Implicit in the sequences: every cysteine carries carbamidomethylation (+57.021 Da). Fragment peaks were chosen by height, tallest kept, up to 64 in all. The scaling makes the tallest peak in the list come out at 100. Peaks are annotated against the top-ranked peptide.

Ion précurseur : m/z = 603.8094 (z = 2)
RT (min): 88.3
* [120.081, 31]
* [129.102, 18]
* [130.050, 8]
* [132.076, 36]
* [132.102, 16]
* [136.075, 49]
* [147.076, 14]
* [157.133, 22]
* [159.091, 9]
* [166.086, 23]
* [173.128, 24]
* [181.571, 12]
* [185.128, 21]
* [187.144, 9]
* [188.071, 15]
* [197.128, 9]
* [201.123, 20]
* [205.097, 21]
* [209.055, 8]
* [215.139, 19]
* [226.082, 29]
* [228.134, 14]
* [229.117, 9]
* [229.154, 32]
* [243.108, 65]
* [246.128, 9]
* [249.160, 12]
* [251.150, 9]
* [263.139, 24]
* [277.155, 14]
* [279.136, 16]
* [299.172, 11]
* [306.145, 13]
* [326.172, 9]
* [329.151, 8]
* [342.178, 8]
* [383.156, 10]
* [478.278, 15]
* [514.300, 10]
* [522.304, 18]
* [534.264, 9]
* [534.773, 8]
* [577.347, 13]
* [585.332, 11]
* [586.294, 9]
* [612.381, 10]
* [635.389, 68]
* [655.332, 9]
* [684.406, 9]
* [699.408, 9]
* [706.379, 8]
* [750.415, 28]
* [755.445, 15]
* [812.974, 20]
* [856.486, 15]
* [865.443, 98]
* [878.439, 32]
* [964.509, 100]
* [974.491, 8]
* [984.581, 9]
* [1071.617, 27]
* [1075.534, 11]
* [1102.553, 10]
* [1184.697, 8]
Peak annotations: 132.102 y1, 522.304 y4, 635.389 y5, 750.415 y6, 865.443 y7, 964.509 y8, 243.108 b2, 342.178 b3, 226.082 b2-NH3, 120.081 F immonium
Proposed peptide: NQVDDIRSFL, confident, 99%
PTMs: none
Calculated mass: 1205.6041 Da
Mass error: +0.2 ppm
Intensity explained: 37%
Backbone bonds with an ion: 6 of 9
Protein: Auxilin (DNAJC6, O75061)
Position in protein: 89-98
Measured neutral mass: 1205.604 Da
Specificity: one end was not made by the enzyme

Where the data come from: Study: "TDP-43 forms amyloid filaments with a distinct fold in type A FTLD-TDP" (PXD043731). The origin of the sample is Homo sapiens. Protease used: chymotrypsin. The mass spectrometer used was Orbitrap Eclipse, with HCD as the fragmentation method.